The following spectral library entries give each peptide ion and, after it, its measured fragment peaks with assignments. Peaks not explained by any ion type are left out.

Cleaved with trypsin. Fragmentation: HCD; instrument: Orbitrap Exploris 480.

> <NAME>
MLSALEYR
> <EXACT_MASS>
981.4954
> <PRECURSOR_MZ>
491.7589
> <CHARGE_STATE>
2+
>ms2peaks
[102.056, 4%] "imm(E)",
[104.053, 24%] "imm(M)",
[131.082, 2%] "internal SA-CO",
[136.076, 7%] "imm(Y)",
[158.093, 2%] "y1-NH3",
[159.078, 3%] "internal SA",
[175.120, 8%] "y1",
[201.126, 2%] "internal LS",
[217.138, 68%] "a2",
[245.133, 13%] "b2",
[272.161, 2%] "internal LSA",
[321.157, 2%] "y2-NH3",
[332.167, 2%] "b3",
[338.184, 13%] "y2",
[467.230, 6%] "y3",
[580.311, 12%] "y4",
[651.349, 13%] "y5",
[720.374, 3%] "y6-H2O",
[738.382, 100%] "y6",
[833.455, 2%] "y7-H2O",
[851.465, 21%] "y7"
//
Posterior probability: 0.99

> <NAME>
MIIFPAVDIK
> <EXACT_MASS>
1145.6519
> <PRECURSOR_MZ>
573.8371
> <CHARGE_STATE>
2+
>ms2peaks
[104.054, 12%] "imm(M)",
[120.082, 14%] "imm(F)",
[129.103, 15%] "y1-H2O",
[169.098, 14%] "internal PA",
[199.183, 7%] "internal II-CO",
[217.138, 100%] "a2",
[227.178, 10%] "internal II",
[245.133, 56%] "b2",
[260.199, 9%] "y2",
[358.218, 16%] "b3",
[383.195, 25%] "internal PAVD",
[474.299, 8%] "y4",
[642.385, 79%] "y6",
[789.457, 51%] "y7",
[902.535, 44%] "y8"
//
Posterior probability: 0.99

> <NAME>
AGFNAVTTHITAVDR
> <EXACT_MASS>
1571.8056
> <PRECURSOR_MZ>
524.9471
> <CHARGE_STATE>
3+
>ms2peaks
[101.071, 5%] "a2",
[110.072, 11%] "imm(H)",
[120.081, 100%] "imm(F)",
[129.067, 8%] "b2",
[158.093, 7%] "y1-NH3",
[175.121, 14%] "y1",
[186.088, 11%] "internal NA",
[262.120, 12%] "internal FN",
[276.136, 5%] "b3",
[285.158, 7%] "internal NAV",
[319.141, 5%] "internal GFN",
[333.158, 5%] "internal FNA",
[373.152, 5%] "b4-NH3",
[390.177, 6%] "b4",
[406.227, 24%] "y7++",
[456.751, 13%] "y8++",
[460.255, 9%] "y4",
[507.275, 34%] "y9++",
[556.810, 29%] "y10++",
[561.302, 41%] "y5",
[592.328, 30%] "y11++",
[640.839, 11%] "y12-NH3++",
[649.350, 30%] "y12++",
[674.387, 32%] "y6",
[722.889, 6%] "y13++",
[751.396, 8%] "y14++",
[811.448, 22%] "y7",
[912.495, 17%] "y8",
[1013.544, 30%] "y9",
[1112.606, 7%] "y10"
//
Posterior probability: 0.99

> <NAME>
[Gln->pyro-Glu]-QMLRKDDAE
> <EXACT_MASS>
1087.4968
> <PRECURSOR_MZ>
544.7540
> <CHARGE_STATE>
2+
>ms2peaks
[148.061, 50%] "y1",
[219.100, 22%] "y2",
[358.181, 26%] "y6-H2O++",
[378.200, 26%] "b6++",
[435.712, 100%] "b7++",
[471.230, 48%] "b8++",
[480.236, 24%] "y8-H2O++",
[512.268, 24%] "b4",
[535.752, 34%] "precursor-H2O++",
[640.370, 21%] "b5",
[715.348, 35%] "y6-H2O",
[755.392, 38%] "b6",
[853.409, 15%] "b7-NH3",
[870.421, 67%] "b7",
[941.468, 21%] "b8"
//
Posterior probability: 0.85